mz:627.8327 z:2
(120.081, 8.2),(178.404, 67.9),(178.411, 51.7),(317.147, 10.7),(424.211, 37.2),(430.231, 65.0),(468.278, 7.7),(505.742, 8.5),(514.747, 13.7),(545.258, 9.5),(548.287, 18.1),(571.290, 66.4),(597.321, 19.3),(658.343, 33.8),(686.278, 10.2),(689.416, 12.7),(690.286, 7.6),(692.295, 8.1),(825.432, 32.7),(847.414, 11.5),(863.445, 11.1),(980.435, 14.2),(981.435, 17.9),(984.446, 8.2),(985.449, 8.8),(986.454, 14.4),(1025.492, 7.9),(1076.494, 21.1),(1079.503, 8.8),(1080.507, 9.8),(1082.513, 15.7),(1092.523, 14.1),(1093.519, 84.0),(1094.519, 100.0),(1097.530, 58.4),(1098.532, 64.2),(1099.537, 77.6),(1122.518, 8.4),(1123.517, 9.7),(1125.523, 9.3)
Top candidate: (+304.21)-YELDYIL plus a sodium ion in place of a proton (+21.982 Da), site not determined (confidence 40%)
Neutral mass: 1253.651 Da
Assigned peaks:
(120.081, 8.2) "?",(178.404, 67.9) "?",(178.411, 51.7) "?",(317.147, 10.7) "?",(424.211, 37.2) "?",(430.231, 65.0) "?",(468.278, 7.7) "b1+",(505.742, 8.5) "?",(514.747, 13.7) "?",(545.258, 9.5) "y4+",(548.287, 18.1) "?",(571.290, 66.4) "?",(597.321, 19.3) "b2+",(658.343, 33.8) "y5+",(686.278, 10.2) "?",(689.416, 12.7) "?",(690.286, 7.6) "?",(692.295, 8.1) "?",(825.432, 32.7) "?",(847.414, 11.5) "b4+",(863.445, 11.1) "?",(980.435, 14.2) "?",(981.435, 17.9) "?",(984.446, 8.2) "?",(985.449, 8.8) "?",(986.454, 14.4) "?",(1025.492, 7.9) "?",(1076.494, 21.1) "?",(1079.503, 8.8) "?",(1080.507, 9.8) "?",(1082.513, 15.7) "?",(1092.523, 14.1) "?",(1093.519, 84.0) "?",(1094.519, 100.0) "?",(1097.530, 58.4) "?",(1098.532, 64.2) "?",(1099.537, 77.6) "?",(1122.518, 8.4) "?",(1123.517, 9.7) "?",(1125.523, 9.3) "?"

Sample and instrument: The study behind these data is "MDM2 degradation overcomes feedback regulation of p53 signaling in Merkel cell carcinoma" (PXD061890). The sample was taken from Homo sapiens. The digestion used trypsin. MS instrument: Orbitrap Fusion Lumos | fragmentation: HCD.